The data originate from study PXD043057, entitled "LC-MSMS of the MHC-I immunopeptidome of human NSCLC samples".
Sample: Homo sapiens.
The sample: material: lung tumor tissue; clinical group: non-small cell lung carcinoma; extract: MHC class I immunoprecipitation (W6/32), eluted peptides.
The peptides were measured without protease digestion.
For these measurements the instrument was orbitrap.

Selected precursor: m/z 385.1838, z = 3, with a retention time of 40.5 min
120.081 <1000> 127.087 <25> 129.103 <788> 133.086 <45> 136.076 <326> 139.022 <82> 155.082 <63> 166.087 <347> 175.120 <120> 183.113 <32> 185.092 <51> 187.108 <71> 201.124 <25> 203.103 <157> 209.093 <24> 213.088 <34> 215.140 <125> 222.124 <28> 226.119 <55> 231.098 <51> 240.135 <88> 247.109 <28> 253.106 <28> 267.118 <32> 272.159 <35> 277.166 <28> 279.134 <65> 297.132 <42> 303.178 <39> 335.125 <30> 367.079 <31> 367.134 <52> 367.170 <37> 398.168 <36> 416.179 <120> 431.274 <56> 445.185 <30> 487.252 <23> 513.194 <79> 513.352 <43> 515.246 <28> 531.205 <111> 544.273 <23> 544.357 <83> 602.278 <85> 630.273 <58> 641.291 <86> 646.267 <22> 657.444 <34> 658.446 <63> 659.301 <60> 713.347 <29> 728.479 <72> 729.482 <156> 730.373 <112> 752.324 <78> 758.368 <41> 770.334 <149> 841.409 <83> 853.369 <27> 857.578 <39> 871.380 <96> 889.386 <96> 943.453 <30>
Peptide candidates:
  TEKDGDKDVF (confidence 0.90)
Modifications: none | Matched intensity: 32% | Bond coverage: 4 of 9 | From protein: Protein ELYS (AHCTF1, Q8WYP5) | Position in protein: 1355-1364 | Protein's organism: Homo sapiens | Precursor neutral mass: 1152.530 Da
Peaks accounted for: F immonium 120.081, y1 166.087, a2 203.103, b2-18 213.088, b2 231.098, internal KDGD 416.179, b6 646.267, b8-18 871.380, b8 889.386
Probably mixed in: MYKALLKQR (3+), giving y1 175.120, y2 303.178, y3 431.274, y4 544.357, y5 657.444, y6 728.479